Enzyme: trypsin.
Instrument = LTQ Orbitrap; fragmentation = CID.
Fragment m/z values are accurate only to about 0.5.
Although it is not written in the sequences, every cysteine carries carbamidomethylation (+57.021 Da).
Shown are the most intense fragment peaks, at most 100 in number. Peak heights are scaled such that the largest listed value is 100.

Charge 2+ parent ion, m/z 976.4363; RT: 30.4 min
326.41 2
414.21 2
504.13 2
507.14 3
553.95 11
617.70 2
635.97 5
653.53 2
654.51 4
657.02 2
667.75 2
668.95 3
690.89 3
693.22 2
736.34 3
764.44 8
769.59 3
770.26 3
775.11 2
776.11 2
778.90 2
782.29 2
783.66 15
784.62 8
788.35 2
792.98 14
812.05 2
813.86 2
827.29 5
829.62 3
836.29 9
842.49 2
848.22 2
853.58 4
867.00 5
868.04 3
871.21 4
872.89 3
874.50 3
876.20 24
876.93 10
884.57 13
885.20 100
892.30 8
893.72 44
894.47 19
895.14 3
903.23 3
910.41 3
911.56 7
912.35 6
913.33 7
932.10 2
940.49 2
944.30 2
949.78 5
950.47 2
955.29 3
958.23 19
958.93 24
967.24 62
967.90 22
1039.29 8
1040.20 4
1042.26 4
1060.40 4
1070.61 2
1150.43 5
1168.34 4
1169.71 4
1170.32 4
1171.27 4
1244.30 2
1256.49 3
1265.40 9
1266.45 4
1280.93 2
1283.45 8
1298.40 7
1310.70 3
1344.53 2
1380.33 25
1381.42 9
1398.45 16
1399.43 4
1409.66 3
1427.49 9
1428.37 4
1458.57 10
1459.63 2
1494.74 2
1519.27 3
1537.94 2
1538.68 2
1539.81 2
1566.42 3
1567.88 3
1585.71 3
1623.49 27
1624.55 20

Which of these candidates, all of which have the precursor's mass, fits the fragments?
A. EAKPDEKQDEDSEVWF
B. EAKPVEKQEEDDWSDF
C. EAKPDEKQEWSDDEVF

Answer: B
b and y ion matches: 8 for A, 22 for B and 5 for C.

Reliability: very high
Assigned peaks:
- 507.14: b5-H2O
- 553.95: y4
- 668.95: y5
- 782.29: b7
- 792.98: b13++
- 836.29: b14++
- 876.20: y14++
- 892.30: b8-H2O
- 893.72: b15++
- 895.14: y7-H2O
- 910.41: b8
- 913.33: y7
- 967.24: prec-H2O++
- 1039.29: b9
- 1040.20: b9 isotope
- 1042.26: y8
- 1150.43: b10-H2O
- 1168.34: b10
- 1170.32: y9
- 1265.40: b11-H2O
- 1283.45: b11
- 1298.40: y10
- 1380.33: b12-H2O
- 1398.45: b12
- 1399.43: b12 isotope
- 1427.49: y11
- 1428.37: y11 isotope
- 1566.42: b13-H2O
- 1623.49: y13
- 1624.55: y13 isotope